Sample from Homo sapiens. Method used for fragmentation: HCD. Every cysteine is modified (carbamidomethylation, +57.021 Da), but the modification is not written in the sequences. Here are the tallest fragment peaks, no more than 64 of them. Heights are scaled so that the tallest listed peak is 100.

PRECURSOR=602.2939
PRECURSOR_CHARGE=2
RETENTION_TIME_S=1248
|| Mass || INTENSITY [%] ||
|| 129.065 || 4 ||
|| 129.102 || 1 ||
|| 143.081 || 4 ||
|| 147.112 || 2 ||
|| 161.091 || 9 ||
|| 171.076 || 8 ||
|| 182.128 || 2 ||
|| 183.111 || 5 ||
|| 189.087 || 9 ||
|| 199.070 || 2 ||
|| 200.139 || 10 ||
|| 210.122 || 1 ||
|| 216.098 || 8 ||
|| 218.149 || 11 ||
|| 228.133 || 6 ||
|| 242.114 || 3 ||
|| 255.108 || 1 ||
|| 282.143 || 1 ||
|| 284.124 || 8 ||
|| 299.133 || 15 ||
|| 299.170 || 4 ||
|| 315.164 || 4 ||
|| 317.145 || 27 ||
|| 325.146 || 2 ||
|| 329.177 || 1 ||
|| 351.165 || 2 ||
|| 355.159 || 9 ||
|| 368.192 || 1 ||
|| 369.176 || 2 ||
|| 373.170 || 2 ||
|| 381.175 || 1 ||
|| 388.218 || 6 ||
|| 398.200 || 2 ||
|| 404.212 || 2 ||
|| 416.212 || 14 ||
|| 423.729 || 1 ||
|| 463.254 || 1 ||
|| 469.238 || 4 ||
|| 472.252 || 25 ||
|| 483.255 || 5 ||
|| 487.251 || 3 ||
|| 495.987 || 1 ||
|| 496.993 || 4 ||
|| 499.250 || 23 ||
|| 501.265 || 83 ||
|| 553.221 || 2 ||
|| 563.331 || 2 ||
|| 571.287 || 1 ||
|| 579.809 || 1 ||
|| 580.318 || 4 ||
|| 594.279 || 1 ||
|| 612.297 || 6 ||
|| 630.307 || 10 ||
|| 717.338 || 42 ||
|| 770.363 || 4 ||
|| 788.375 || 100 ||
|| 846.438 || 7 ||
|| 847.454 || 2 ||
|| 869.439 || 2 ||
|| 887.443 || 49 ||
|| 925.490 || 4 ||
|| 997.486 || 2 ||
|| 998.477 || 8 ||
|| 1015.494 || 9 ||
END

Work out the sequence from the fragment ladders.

Precursor m/z = 602.2939, charge = 2+, neutral mass = 1202.573 Da.

Take water plus a proton (19.018) as the start and read the y series from the C-terminus:
y1 147.112: +128.094 = K
y2 218.149: +71.037 = A
y ion 404.212: +186.063 = maybe W, or A + D, or E + G; order not shown
y ion 501.265: +97.053 = P
y ion 630.307: +129.042 = E
y ion 717.338: +87.031 = S
y ion 788.375: +71.037 = A
y ion 887.443: +99.068 = V
y ion 1015.494: +128.051 = Q
Beyond the last y ion, up to the whole peptide (MH+): 188.09 = maybe S + T; order not shown

The b series is read from the N-terminus and starts from a proton (1.007):
b2 189.087: +188.080 = maybe G + M, or S + T; order not shown
b3 317.145: +128.058 = Q
b4 416.212: +99.067 = V
b5 487.251: +71.039 = A

Result: <gap 188.080>QVASEP<gap 186.063>AK, incomplete where a mass is shown.

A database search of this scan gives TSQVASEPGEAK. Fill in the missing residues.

188.080 Da is TS, whose residues add up to 188.080.
186.063 Da is GE, whose residues add up to 186.064.
The peptide's calculated mass is 1202.578 Da.

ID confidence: confident, 99%
Explained peaks:
129.102,y1-H2O+
147.112,y1+
161.091,a2+
171.076,b2-H2O+
189.087,b2+
200.139,y2-H2O+
216.098,internal SQ
218.149,y2+
228.133,internal QV
284.124,internal EPG
299.133,b3-H2O+
299.170,internal QVA
315.164,internal SQV
317.145,b3+
329.177,y3-H2O+
355.159,internal PGEA
388.218,a4+
398.200,b4-H2O+
404.212,y4+
416.212,b4+
469.238,b5-H2O+
483.255,y5-H2O+
487.251,b5+
499.250,y10-H2O++
501.265,y5+
612.297,y6-H2O+
630.307,y6+
717.338,y7+
770.363,y8-H2O+
788.375,y8+
869.439,y9-H2O+
887.443,y9+
997.486,y10-H2O+
998.477,y10-NH3+
1015.494,y10+